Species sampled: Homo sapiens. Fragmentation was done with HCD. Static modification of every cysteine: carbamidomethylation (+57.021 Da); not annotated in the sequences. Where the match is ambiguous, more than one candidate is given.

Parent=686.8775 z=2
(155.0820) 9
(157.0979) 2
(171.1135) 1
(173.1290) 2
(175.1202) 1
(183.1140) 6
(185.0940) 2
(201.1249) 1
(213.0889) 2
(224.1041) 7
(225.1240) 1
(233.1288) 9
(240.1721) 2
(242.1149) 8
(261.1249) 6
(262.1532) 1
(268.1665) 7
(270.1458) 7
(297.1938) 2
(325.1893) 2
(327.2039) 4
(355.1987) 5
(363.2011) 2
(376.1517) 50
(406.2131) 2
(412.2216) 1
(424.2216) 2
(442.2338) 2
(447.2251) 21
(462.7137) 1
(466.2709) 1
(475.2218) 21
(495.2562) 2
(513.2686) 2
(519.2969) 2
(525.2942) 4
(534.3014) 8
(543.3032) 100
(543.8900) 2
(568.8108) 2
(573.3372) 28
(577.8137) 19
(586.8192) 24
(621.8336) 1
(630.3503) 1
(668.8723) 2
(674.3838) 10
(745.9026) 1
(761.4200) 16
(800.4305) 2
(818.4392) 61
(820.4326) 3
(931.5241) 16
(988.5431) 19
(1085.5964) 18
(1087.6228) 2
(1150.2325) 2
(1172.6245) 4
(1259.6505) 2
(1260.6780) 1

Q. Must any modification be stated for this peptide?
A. Modifications to report: none.

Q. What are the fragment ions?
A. 175.12 (y1 +R), 262.15 (y2 +S), 363.20 (y3 +T), 573.34 (y5 +PL), 674.38 (y6 +T), 761.42 (y7 +S), 818.44 (y8 +G), 931.52 (y9 +L), 466.27 (y9++), 988.54 (y10 +G), 1085.60 (y11 +P), 543.30 (y11++), 1172.62 (y12 +S), 586.82 (y12++), 1259.65 (y13 +S), 201.12 (b2 +IS), 442.23 (b5 +SPG), 800.43 (b9), 534.30 (y11-H2O++), 577.81 (y12-H2O++), 183.11 (b2-H2O), 270.15 (b3-H2O), 424.22 (b5-H2O), 173.13 (a2), 155.08 (int(PG)), 157.10 (int(SP-CO)), 171.11 (int(GL)), 185.09 (int(SP)), 224.10 (int(SPG-H2O)), 242.11 (int(SPG)), 268.17 (int(PGL)), 325.19 (int(PGLG)), 355.20 (int(SPGL)), 412.22 (int(PGLGS)), 513.27 (int(PGLGST))

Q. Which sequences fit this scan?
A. ISSPGLGSTPLTSR
P(correct): 99%

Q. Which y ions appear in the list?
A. y1, y2, y3, y5, y6, y7, y8, y9, y10, y11, y12 and y13.